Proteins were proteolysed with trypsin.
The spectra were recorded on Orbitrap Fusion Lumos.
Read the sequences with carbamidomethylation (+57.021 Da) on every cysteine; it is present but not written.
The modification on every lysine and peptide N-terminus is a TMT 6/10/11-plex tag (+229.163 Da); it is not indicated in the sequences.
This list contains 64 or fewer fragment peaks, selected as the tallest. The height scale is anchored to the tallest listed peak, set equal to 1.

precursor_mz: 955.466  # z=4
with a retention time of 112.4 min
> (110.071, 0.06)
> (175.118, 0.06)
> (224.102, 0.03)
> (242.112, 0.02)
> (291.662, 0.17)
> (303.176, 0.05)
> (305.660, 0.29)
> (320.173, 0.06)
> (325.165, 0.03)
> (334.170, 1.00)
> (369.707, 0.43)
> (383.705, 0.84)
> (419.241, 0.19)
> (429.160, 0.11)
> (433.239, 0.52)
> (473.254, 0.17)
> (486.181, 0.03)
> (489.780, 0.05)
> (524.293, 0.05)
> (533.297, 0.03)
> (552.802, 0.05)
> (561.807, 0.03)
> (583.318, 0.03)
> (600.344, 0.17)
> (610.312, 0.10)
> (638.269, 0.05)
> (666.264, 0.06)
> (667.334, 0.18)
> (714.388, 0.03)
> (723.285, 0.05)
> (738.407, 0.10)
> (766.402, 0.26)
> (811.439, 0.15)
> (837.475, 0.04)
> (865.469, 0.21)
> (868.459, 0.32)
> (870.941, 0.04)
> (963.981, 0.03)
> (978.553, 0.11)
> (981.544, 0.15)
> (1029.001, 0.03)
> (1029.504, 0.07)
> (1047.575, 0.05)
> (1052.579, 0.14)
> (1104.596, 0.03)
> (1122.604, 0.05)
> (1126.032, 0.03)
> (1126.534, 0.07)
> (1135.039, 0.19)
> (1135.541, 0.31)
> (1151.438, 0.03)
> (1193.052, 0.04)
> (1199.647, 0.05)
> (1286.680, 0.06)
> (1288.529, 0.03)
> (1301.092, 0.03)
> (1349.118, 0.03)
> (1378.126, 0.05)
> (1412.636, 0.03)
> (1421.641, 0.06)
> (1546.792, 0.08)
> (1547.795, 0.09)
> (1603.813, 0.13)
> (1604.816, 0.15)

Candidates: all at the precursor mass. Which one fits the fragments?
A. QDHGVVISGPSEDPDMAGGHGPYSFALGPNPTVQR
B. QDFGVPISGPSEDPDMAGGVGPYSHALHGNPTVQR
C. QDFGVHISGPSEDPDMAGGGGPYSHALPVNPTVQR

A (QDHGVVISGPSEDPDMAGGHGPYSFALGPNPTVQR). Matching the b and y ions to the spectrum gives 30 for A, 5 for B and 5 for C.

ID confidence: secure, 99%
Peaks accounted for:
- y1, 175.118
- y2, 303.176
- y5, 600.344
- y6, 714.388
- y7, 811.439
- y8, 868.459
- y9, 981.544
- y10, 1052.579
- y11, 1199.647
- y12, 1286.680
- y14, 1546.792
- y15, 1603.813
- y16^2, 870.941
- y20^2, 1029.001
- y22^2, 1135.039
- y26^2, 1349.118
- b2, 473.254
- b3, 610.312
- b3^2, 305.660
- b4, 667.334
- b4^2, 334.170
- b5, 766.402
- b5^2, 383.705
- b6, 865.469
- b6^2, 433.239
- b7, 978.553
- b7^2, 489.780
- b8^2, 533.297
- b9, 1122.604
- b9^2, 561.807
- y5-NH3, 583.318
- y22-H2O^2, 1126.032
- y22-NH3^2, 1126.534
- y28-NH3^2, 1412.636
- b4-H2O^2, 325.165
- b8-H2O, 1047.575
- b8-H2O^2, 524.293
- b9-H2O, 1104.596
- b9-H2O^2, 552.802
- a5, 738.407
- a6, 837.475
- internal SGP-H2O, 224.102
- internal SGP, 242.112
- internal PSED, 429.160
- imm(H), 110.071
- y20^2 M+1, 1029.504
- y22^2 M+1, 1135.541
- y14 M+1, 1547.795
- y15 M+1, 1604.816